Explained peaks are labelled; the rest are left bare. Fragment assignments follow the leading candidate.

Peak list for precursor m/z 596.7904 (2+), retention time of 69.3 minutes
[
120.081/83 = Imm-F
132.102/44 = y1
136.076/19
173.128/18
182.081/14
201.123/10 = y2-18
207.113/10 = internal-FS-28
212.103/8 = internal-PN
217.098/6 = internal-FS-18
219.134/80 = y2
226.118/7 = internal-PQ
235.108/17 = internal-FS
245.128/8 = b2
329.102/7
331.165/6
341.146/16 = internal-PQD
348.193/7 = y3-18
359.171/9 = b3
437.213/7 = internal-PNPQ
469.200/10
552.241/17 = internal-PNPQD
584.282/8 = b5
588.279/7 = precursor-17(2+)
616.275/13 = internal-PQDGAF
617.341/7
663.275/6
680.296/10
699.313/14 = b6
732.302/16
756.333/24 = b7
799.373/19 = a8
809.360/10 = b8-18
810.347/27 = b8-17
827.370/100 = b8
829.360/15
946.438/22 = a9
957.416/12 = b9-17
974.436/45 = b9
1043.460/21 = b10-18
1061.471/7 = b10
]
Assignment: FPNPQDGAFSL, 0.98
PTMs: none; Formula: C55H77N13O17; Precursor mass error: +8.6 ppm; Share of listed intensity explained: 84%; Bonds covered: 8 of 10; Source protein: BLOC-3 complex member HPS4 (HPS4, Q9NQG7); Location: 682-692; Species: Homo sapiens

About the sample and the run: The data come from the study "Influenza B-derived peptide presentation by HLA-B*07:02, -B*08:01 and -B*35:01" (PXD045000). The sample derives from Homo sapiens. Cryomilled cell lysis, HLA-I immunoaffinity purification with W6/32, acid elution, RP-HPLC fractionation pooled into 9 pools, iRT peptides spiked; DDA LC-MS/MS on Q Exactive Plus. Sample details: strain: C1R.B*35:01; material: B-lymphoblastoid cells; genotype: transfected with HLA-B*35:01; treatment: uninfected; extract: HLA class I peptides immunopurified with W6/32 antibody; fraction: pool 6. Take into account that no protease digestion was applied to these peptides.